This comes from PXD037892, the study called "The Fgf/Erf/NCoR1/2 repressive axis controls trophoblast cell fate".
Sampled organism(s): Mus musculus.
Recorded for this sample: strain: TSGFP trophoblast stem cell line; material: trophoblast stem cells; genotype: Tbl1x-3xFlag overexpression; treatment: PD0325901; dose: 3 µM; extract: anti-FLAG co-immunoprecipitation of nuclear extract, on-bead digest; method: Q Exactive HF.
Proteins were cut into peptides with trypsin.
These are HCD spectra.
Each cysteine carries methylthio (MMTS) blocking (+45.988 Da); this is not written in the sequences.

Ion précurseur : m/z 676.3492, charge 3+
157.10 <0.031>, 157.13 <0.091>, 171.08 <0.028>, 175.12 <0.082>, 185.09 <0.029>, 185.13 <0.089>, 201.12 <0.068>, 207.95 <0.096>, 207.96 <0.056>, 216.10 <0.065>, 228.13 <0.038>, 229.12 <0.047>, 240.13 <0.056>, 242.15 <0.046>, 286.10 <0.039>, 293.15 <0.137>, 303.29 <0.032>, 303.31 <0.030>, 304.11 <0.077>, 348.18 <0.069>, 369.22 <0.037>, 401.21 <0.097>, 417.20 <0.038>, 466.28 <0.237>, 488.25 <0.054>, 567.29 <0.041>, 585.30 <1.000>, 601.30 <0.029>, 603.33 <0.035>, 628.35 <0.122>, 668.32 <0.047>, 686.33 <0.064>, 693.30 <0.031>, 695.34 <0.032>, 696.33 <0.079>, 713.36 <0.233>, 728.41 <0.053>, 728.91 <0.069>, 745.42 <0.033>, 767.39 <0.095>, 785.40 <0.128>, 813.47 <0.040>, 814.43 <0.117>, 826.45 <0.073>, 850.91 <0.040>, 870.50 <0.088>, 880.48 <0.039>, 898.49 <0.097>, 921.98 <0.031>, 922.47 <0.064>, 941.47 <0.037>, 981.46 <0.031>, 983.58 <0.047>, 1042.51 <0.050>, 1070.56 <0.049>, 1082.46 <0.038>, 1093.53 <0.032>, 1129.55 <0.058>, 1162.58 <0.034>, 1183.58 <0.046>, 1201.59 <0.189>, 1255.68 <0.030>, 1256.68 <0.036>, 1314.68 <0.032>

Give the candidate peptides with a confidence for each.
EKVEAEVLSTDIQPSPER (almost certain)

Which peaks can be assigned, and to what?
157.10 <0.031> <int PS-CO>, 157.13 <0.091> <?>, 171.08 <0.028> <?>, 175.12 <0.082> <y1>, 185.09 <0.029> <int PS>, 185.13 <0.089> <?>, 201.12 <0.068> <int LS>, 207.95 <0.096> <?>, 207.96 <0.056> <?>, 216.10 <0.065> <?>, 228.13 <0.038> <?>, 229.12 <0.047> <int VE>, 240.13 <0.056> <b2-H2O>, 242.15 <0.046> <int IQ>, 286.10 <0.039> <int STD-H2O>, 293.15 <0.137> <y5++>, 303.29 <0.032> <?>, 303.31 <0.030> <?>, 304.11 <0.077> <int STD>, 348.18 <0.069> <y6-H2O++>, 369.22 <0.037> <?>, 401.21 <0.097> <y3>, 417.20 <0.038> <int LSTD>, 466.28 <0.237> <?>, 488.25 <0.054> <y4>, 567.29 <0.041> <y5-H2O>, 585.30 <1.000> <y5>, 601.30 <0.029> <b11++>, 603.33 <0.035> <?>, 628.35 <0.122> <?>, 668.32 <0.047> <b6-H2O>, 686.33 <0.064> <b6>, 693.30 <0.031> <?>, 695.34 <0.032> <y6-H2O>, 696.33 <0.079> <y6-NH3>, 713.36 <0.233> <y6>, 728.41 <0.053> <?>, 728.91 <0.069> <?>, 745.42 <0.033> <?>, 767.39 <0.095> <b7-H2O>, 785.40 <0.128> <b7>, 813.47 <0.040> <?>, 814.43 <0.117> <?>, 826.45 <0.073> <y7>, 850.91 <0.040> <?>, 870.50 <0.088> <a8>, 880.48 <0.039> <b8-H2O>, 898.49 <0.097> <b8>, 921.98 <0.031> <?>, 922.47 <0.064> <?>, 941.47 <0.037> <y8>, 981.46 <0.031> <?>, 983.58 <0.047> <?>, 1042.51 <0.050> <y9>, 1070.56 <0.049> <?>, 1082.46 <0.038> <?>, 1093.53 <0.032> <?>, 1129.55 <0.058> <y10>, 1162.58 <0.034> <?>, 1183.58 <0.046> <b11-H2O>, 1201.59 <0.189> <b11>, 1255.68 <0.030> <?>, 1256.68 <0.036> <?>, 1314.68 <0.032> <b12>

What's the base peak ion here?
The signal at m/z 585.30 corresponds to y5, namely the last 5 residues (PSPER), charge 1+.

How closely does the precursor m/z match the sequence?
By calculation the m/z is 676.3479, which means an error of +1.9 ppm.

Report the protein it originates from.
Lysine-specific demethylase 5A (Kdm5a, Q3UXZ9), residues 190 to 207.